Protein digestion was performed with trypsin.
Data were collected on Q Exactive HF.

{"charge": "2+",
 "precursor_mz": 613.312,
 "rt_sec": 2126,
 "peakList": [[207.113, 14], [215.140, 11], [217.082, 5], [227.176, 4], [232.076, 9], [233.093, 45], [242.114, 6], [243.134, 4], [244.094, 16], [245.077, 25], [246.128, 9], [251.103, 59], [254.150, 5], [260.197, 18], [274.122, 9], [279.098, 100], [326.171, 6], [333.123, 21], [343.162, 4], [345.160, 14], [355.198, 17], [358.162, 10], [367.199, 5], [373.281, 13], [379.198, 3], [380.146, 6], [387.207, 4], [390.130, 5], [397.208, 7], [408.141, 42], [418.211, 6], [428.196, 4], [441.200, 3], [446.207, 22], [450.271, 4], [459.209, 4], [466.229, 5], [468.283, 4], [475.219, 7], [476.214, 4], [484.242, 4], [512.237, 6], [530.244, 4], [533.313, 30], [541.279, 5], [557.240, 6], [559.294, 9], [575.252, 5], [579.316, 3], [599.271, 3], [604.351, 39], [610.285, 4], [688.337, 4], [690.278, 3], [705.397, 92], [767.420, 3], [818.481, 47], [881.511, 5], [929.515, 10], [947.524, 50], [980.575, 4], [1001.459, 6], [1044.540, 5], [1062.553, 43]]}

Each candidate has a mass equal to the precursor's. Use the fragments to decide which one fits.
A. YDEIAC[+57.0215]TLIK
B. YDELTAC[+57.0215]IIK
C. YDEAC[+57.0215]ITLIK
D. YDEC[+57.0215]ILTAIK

Select B (YDELTAC[+57.0215]IIK).

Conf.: very high, 99%
Marked peaks: 279.098 [b2]; 705.397 [y6]; 251.103 [a2]; 947.524 [y8]; 818.481 [y7]; 1062.553 [y9]; 408.141 [b3]; 604.351 [y5]; 533.313 [y4]; 245.077 [int. DE]; 446.207 [int. LTAC[+57.0215]]; 333.123 [int. TAC[+57.0215]]; 260.197 [y2]; 345.160 [int. AC[+57.0215]I]; 373.281 [y3]; 215.140 [int. LT]; 929.515 [y8-H2O]; 358.162 [int. DEL]; 274.122 [int. C[+57.0215]I]; 232.076 [int. AC[+57.0215]]; 246.128 [int. C[+57.0215]I-CO]; 380.146 [a3]; 390.130 [b3-H2O]; 217.082 [int. DE-CO]; 1044.540 [y9-H2O]; 459.209 [int. DELT]; 243.134 [int. EL]; 227.176 [int. II]; 387.207 [int. C[+57.0215]II]